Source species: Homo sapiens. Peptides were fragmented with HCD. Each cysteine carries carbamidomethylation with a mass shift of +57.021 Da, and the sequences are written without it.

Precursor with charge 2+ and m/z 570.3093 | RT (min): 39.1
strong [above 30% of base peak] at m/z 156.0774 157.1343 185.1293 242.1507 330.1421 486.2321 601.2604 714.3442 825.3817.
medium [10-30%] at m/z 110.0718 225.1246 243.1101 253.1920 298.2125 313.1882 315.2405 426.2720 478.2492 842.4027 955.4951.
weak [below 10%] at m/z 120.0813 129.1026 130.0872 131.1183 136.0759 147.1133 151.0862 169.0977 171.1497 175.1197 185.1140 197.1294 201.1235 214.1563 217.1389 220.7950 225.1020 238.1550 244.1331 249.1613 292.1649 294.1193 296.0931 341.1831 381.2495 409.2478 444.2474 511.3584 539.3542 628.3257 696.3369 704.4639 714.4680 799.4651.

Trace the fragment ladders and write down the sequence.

The precursor ion at m/z 570.3093 carries charge 2+, so its neutral mass is 1138.604 Da.

Here is the y series, read from the C-terminus and starting from water plus a proton (19.018):
y1 156.0774: +137.0596 = H
y2 243.1101: +87.0327 = S
y3 330.1421: +87.0320 = S
y ion 486.2321: +156.0900 = a gap that fits R, or G + V (order open)
y ion 601.2604: +115.0283 = D
y ion 714.3442: +113.0838 = L/I
y ion 842.4027: +128.0585 = Q
y ion 955.4951: +113.0924 = L/I
Last y ion to MH+: 184.12 = a gap that fits A + L/I (order open)

Reading from the N-terminal end, the b series starts at a proton (1.007):
b2 185.1293: +184.1220 = a gap that fits A + L/I (order open)
b3 298.2125: +113.0832 = L/I
b4 426.2720: +128.0595 = Q
b5 539.3542: +113.0822 = L/I

Together the steps give <gap 184.1220>LQLD<gap 156.0900>SSH, with each open stretch written as its mass. L stands for leucine or isoleucine, which have the same mass.

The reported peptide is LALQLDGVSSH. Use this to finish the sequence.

Gap 184.1220 -> LA (184.121)
Gap 156.0900 -> GV (156.090)
Total: 1138.598 Da calculated, 1138.604 Da from the precursor.

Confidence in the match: 99%
Peak annotations: 110.0718 imm. H, 156.0774 y1, 157.1343 a2, 185.1293 b2, 214.1563 internal LQ-CO, 225.1020 y2-H2O, 242.1507 internal LQ, 243.1101 y2, 298.2125 b3, 313.1882 internal ALQ, 330.1421 y3, 409.2478 b4-NH3, 426.2720 b4, 478.2492 y9++, 486.2321 y5, 511.3584 a5, 539.3542 b5, 601.2604 y6, 696.3369 y7-H2O, 714.3442 y7, 825.3817 y8-NH3, 842.4027 y8, 955.4951 y9